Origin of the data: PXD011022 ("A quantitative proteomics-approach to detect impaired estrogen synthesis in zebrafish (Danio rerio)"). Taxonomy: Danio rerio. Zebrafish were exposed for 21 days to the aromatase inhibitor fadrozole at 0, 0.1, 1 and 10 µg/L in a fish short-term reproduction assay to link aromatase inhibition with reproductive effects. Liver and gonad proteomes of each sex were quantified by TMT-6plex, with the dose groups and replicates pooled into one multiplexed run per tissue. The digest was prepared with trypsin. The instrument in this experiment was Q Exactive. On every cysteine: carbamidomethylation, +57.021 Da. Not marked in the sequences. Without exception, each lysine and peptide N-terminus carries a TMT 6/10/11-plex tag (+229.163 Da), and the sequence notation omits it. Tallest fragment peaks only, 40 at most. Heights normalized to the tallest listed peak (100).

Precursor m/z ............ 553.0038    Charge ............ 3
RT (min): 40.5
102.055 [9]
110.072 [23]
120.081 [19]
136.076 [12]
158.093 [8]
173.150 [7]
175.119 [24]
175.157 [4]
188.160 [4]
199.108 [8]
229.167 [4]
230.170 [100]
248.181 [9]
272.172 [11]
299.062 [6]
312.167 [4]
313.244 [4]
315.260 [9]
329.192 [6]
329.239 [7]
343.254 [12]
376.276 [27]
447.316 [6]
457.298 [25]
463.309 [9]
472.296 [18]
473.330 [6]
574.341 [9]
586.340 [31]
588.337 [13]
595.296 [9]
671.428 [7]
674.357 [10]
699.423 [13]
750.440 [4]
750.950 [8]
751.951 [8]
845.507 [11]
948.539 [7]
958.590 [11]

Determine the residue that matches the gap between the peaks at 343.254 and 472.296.
The gap equals 129.042 and corresponds to glutamate (E), which has a residue mass of 129.043.

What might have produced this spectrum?
IENILSEKPR (very strong)

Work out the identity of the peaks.
230.170 tag ion; 586.340 b3; 175.119 y1; 472.296 b2; 699.423 b4; 343.254 b1; 958.590 y6; 845.507 y5; 272.172 y2; 102.055 immonium E; 315.260 a1; 574.341 int SEK; 158.093 y1-NH3; 671.428 a4

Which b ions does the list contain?
b1, b2, b3 and b4.

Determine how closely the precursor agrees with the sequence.
The deviation from the calculated m/z of 553.0065 is -4.8 ppm.

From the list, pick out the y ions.
y1, y2, y5 and y6.